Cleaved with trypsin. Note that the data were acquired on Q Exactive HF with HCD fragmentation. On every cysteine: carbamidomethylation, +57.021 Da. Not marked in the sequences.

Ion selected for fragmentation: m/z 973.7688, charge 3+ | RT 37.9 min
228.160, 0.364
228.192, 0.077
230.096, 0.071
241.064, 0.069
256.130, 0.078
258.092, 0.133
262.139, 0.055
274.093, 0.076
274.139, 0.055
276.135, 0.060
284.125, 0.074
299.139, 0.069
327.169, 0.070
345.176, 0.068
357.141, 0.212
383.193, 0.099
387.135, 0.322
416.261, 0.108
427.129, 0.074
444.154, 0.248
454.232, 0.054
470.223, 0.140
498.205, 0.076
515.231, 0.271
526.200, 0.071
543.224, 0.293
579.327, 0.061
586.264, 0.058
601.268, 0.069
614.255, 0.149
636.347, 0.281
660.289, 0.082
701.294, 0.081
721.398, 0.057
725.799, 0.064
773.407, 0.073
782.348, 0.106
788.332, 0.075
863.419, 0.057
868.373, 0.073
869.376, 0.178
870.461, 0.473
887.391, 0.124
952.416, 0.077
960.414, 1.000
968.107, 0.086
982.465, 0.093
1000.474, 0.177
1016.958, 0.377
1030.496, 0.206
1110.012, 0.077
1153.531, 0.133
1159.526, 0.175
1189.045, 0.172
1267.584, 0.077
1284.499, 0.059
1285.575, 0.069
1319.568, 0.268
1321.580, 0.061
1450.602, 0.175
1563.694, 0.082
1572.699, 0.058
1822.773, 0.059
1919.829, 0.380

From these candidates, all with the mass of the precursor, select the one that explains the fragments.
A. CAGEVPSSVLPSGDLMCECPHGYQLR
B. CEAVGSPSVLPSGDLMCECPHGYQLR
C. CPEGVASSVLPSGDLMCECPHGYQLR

Pick C, CPEGVASSVLPSGDLMCECPHGYQLR. Per candidate, the matched b and y ions number 25 for A, 23 for B and 30 for C.

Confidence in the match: 99%
Assignments:
m/z 416.261: y3
m/z 579.327: y4
m/z 636.347: y5
m/z 773.407: y6
m/z 870.461: y7
m/z 1030.496: y8
m/z 1159.526: y9
m/z 1319.568: y10
m/z 660.289: y10++
m/z 1450.602: y11
m/z 725.799: y11++
m/z 1563.694: y12
m/z 782.348: y12++
m/z 868.373: y14++
m/z 1822.773: y15
m/z 1919.829: y16
m/z 960.414: y16++
m/z 1016.958: y17++
m/z 1110.012: y19++
m/z 1153.531: y20++
m/z 1189.045: y21++
m/z 258.092: b2
m/z 387.135: b3
m/z 444.154: b4
m/z 543.224: b5
m/z 614.255: b6
m/z 701.294: b7
m/z 788.332: b8
m/z 887.391: b9
m/z 1000.474: b10
m/z 869.376: b9-H2O
m/z 982.465: b10-H2O
m/z 230.096: a2
m/z 515.231: a5
m/z 586.264: a6
m/z 968.107: parent-NH3+++
m/z 256.130: int(SSV-H2O)
m/z 274.139: int(SSV)
m/z 284.125: int(PEG)
m/z 345.176: int(VASS)
m/z 357.141: int(PSGD)
m/z 383.193: int(PEGV)
m/z 454.232: int(PEGVA)
m/z 470.223: int(PSGDL)
m/z 601.268: int(PSGDLM)